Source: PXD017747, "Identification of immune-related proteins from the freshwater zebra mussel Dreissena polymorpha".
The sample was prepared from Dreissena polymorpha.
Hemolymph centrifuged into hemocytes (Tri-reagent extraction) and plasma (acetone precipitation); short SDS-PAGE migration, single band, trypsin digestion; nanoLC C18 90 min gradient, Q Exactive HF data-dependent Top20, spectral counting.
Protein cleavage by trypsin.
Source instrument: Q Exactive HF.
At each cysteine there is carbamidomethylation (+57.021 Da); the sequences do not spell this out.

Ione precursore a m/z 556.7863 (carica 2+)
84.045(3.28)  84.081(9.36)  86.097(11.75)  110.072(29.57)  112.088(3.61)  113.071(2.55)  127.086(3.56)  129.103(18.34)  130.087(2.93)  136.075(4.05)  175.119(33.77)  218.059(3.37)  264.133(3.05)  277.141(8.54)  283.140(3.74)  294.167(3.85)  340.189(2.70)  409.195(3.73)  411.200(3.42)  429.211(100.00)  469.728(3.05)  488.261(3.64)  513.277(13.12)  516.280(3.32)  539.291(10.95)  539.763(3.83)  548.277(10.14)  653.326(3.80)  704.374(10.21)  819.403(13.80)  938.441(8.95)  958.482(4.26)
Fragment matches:
86.097 → immonium L/I
110.072 → immonium H
112.088 → immonium R-17
175.119 → y1
277.141 → b2-17
294.167 → b2
409.195 → b3
469.728 → b8(2+)
488.261 → y8(2+)
548.277 → precursor-17(2+)
653.326 → b5
704.374 → y6
819.403 → y7
938.441 → b8
958.482 → y8-17
Possible identities:
- HRDIMLGDR [99%]
Mods: none; Chemical formula: C45H77N17O14S; Monoisotopic mass: 1111.5557 Da; Cleavages seen: 5 of 8; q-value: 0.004; Source protein: Metalloendopeptidase (DPMN_149958, A0A9D4FCS7); Location: 642-650; Protein's organism: Dreissena polymorpha; Precursor neutral mass: 1111.558 Da; Order taken from the database: I4-M5, L6-D8